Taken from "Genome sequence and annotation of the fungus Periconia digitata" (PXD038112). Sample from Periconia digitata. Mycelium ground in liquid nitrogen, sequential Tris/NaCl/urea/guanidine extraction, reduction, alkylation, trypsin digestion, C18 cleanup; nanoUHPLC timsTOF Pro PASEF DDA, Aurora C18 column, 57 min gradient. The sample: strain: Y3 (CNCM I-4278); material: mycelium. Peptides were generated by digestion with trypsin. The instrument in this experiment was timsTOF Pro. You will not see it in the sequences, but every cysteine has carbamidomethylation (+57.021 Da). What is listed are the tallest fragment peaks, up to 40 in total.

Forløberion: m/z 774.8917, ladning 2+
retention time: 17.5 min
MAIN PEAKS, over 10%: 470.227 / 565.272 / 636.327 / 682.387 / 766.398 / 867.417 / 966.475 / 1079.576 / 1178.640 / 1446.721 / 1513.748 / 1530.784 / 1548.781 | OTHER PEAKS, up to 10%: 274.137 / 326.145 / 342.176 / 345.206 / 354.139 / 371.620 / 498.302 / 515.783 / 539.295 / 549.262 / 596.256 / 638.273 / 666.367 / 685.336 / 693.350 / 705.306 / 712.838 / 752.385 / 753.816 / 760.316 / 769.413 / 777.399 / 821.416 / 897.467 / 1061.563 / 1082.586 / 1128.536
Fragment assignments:
345.21  y3 +TPK
636.33  y6 +AYG
693.35  y7 +G
867.42  y9 +SS
966.48  y10 +V
1079.58  y11 +I
1178.64  y12 +V
470.23  b5
682.39  b7 +IV
769.41  b8 +S
1061.56  y11-H2O
354.14  b4-NH3
752.39  b8-NH3
766.40  prec-NH3^2+
1548.78  prec
274.14  VSS internal
342.18  GGQV internal
ID: QGGQVIVSSGAYGTPK
Posterior probability: 90%
Chemical formula: C67H109N19O23; Monoisotopic mass: 1547.7944 Da; Intensity explained: 62%; Backbone bonds with an ion: 8 of 15; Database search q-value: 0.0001; Organism: Periconia digitata; Observed mass: 1547.769 Da; Order not shown by the fragments: Q1-Q4, A11-G13, T14-K16